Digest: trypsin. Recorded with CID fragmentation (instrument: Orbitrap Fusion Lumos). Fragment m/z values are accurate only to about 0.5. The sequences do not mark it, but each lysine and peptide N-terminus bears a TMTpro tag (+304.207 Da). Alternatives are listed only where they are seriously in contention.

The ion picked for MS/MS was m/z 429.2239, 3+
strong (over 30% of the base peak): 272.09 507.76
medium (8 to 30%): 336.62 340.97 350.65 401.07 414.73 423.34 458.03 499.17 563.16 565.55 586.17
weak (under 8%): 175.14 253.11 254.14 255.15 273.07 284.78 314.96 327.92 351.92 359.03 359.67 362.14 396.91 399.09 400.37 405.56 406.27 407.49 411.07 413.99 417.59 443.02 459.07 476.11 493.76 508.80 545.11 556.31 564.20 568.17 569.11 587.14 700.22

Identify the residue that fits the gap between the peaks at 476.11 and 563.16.
The residue matching the gap of 87.05 is serine (S), residue mass 87.03.

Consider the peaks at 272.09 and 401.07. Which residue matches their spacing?
They sit 128.98 apart, and that matches glutamate (E) (residue mass 129.04).

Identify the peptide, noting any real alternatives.
GNSHQGEPR [99%]

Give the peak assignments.
y(2) +PR (272.09); y(3) +E (401.07); y(4) +G (458.03); y(5) +Q (586.17); b(2) +GN (476.11); b(3) +S (563.16); b(4) +H (700.22); b(4)²⁺ (350.65); b(5)²⁺ +Q (414.73); b(6)²⁺ +G (443.02); b(7)²⁺ +E (507.76); b(7)-NH3²⁺ or b(7)-H2O²⁺ (499.17); p-H2O³⁺ (423.34); b(3) isotope (564.20); y(5) isotope (587.14)

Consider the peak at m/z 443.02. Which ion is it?
That's b(6)²⁺ at m/z 443.02, in other words the first 6 residues (GNSHQG), charge 2+.